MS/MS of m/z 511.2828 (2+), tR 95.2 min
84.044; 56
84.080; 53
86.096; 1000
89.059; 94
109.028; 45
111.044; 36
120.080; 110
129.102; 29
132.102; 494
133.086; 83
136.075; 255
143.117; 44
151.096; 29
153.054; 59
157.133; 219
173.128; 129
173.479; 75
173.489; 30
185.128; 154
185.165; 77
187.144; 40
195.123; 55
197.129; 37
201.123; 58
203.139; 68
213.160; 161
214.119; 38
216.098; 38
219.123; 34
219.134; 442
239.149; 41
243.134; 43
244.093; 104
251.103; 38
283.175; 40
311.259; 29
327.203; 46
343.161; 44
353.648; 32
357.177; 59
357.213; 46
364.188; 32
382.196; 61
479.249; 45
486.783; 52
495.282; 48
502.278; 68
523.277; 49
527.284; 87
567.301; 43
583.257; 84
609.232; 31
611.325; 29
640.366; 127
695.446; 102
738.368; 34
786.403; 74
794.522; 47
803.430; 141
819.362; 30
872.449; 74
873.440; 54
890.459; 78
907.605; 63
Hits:
1. ALVNELYSL | firm
Molecular formula: C47H76N10O15 | Calculated mass: 1020.5492 Da | Precursor error: +1.8 ppm | Source protein: AP-4 complex subunit beta-1 (AP4B1, Q9Y6B7) | Residues: 159-167 | Organism: Homo sapiens
Marked peaks: {"84.04": "imm. E-18", "86.10": "imm. L/I", "132.10": "y1", "136.08": "imm. Y", "157.13": "a2", "185.13": "b2", "185.17": "int LV-28", "201.12": "y2-18", "213.16": "int LV", "214.12": "int VN", "216.10": "int NE-28", "219.13": "y2", "243.13": "int EL", "244.09": "int NE", "251.10": "int YS", "327.20": "int LVN", "343.16": "int VNE", "357.18": "int NEL", "364.19": "y3-18", "382.20": "y3", "495.28": "y4", "502.28": "parent-18^2", "527.28": "b5", "640.37": "b6", "738.37": "y6", "786.40": "b7-17", "803.43": "b7", "872.45": "b8-18", "873.44": "b8-17", "890.46": "b8"}

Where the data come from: Sampled organism(s): Homo sapiens. Conditions of this sample: run type: fraction series; strain: SK-N-MC expressing HLA-A*02:01; material: cells; health: Ewing sarcoma; treatment: interferon gamma; dose: 100 IU/mL; time: 24 h; extract: HLA class I peptides (bb7.2 immunoprecipitation); fraction: 2. Digestion enzyme: none used. The spectra come from Orbitrap Fusion, and fragmentation was by HCD.